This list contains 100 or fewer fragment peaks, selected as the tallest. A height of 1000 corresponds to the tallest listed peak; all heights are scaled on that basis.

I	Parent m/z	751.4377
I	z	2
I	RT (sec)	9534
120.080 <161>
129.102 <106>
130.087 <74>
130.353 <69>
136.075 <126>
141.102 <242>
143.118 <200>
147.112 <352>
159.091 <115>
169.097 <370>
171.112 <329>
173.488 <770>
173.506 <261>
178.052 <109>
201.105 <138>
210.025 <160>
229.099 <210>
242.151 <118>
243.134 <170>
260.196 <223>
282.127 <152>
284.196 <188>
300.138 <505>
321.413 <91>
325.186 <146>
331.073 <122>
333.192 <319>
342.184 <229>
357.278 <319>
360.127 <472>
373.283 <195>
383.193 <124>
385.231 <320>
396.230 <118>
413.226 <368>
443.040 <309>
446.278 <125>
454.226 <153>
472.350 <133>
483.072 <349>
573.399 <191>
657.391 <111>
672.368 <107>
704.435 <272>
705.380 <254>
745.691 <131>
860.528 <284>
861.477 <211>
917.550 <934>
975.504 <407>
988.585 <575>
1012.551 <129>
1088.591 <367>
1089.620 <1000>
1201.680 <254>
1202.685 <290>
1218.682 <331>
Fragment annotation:
129.102,y1-H2O
130.087,y1-NH3
143.118,a2
147.112,y1
171.112,b2
260.196,y2
284.196,b3
373.283,y3
472.350,y4
573.399,y5
704.435,y6
860.528,y8
917.550,y9
988.585,y10
1089.620,y11
1218.682,y12
Sequences that fit:
1. LGIETAGGVMTVLIK [fair, 70%]
2. LGLETAGGVMTVLIK [speculative, 30%]
Mass alone cannot separate the I and L versions.

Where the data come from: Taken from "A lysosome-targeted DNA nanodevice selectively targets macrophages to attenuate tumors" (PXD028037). The sample was taken from Mus musculus. The protease used was trypsin. Note that the data were acquired on Orbitrap Fusion Lumos with HCD fragmentation.